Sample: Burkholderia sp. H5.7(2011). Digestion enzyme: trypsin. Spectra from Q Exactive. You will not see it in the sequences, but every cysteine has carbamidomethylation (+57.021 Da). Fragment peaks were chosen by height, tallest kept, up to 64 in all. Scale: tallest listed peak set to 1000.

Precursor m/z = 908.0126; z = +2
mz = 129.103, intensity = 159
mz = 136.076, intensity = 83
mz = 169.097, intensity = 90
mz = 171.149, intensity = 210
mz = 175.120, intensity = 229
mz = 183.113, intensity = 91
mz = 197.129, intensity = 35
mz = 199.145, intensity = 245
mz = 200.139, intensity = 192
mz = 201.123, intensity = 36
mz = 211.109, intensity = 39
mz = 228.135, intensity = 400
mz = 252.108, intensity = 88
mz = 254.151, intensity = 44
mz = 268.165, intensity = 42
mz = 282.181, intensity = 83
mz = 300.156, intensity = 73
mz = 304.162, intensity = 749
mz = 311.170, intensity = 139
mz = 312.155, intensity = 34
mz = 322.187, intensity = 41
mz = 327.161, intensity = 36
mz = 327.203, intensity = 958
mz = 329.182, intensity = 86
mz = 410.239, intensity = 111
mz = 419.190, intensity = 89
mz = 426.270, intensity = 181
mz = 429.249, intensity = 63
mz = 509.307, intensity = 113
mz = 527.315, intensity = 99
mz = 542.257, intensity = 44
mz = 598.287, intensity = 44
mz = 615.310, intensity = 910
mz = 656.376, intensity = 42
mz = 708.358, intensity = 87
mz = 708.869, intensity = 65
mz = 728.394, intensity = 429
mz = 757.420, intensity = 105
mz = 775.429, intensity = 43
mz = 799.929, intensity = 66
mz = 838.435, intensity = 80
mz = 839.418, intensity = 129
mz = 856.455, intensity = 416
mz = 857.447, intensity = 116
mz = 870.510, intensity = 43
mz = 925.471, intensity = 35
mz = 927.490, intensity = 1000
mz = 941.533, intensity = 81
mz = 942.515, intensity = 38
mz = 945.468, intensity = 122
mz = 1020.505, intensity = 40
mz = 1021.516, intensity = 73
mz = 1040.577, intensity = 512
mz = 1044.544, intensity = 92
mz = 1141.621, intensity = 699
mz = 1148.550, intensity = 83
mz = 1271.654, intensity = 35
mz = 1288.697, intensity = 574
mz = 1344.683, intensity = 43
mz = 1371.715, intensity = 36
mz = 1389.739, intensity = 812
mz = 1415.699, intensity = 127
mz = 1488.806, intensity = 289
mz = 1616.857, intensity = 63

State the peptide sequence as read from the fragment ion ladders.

The neutral mass of the precursor (m/z 908.0126, 2+) is 1814.011 Da.

With water plus a proton (19.018) as the starting point, the y ladder from the C-terminus reads:
y1 175.120: +156.102 = R
y2 304.162: +129.042 = E
y3 419.190: +115.028 = D
y5 615.310: +196.120 = a gap that fits P + V (order open)
y6 728.394: +113.084 = L/I
y7 856.455: +128.061 = Q
y8 927.490: +71.035 = A
y9 1040.577: +113.087 = L/I
y10 1141.621: +101.044 = T
y11 1288.697: +147.076 = F
y12 1389.739: +101.042 = T
y13 1488.806: +99.067 = V
y14 1616.857: +128.051 = Q
From the last y ion to the whole peptide (MH+): 198.16 = a stretch of undetermined residues

The b ladder begins at 1.007 (a proton) and is read from the N-terminus:
b2 199.145: +198.138 = tentatively V + V
b3 327.203: +128.058 = Q
b4 426.270: +99.067 = V
b5 527.315: +101.045 = T
b7 775.429: +248.114 = a gap that fits F + T (order open)

The steps fix {198.138}QVTFTLAQL{196.120}DER, where a mass stands for residues that they leave open. Mass does not tell L from I, so L stands for either.

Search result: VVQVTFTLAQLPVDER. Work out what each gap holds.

198.138 = VV (calculated 198.137)
196.120 = PV (calculated 196.121)
Total: 1813.994 Da calculated, 1814.011 Da from the precursor.

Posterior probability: 0.99
Peak annotations: a(2) 171.149, y(1) 175.120, internal VT-H2O 183.113, internal PV 197.129, b(2) 199.145, internal VQ-CO 200.139, internal VT 201.123, internal VQ 228.135, y(2) 304.162, internal QVT-H2O 311.170, internal PVD 312.155, b(3) 327.203, internal QVT 329.182, internal AQLP 410.239, y(3) 419.190, b(4) 426.270, b(5)-H2O 509.307, b(5) 527.315, y(5)-NH3 598.287, y(5) 615.310, b(6)-H2O 656.376, y(6) 728.394, b(7)-H2O 757.420, b(7) 775.429, y(14)-H2O²⁺ 799.929, y(7)-H2O 838.435, y(7)-NH3 839.418, y(7) 856.455, b(8)-H2O 870.510, y(8) 927.490, y(9) 1040.577, y(10) 1141.621, y(11)-NH3 1271.654, y(11) 1288.697, y(12)-H2O 1371.715, y(12) 1389.739, y(13) 1488.806, y(14) 1616.857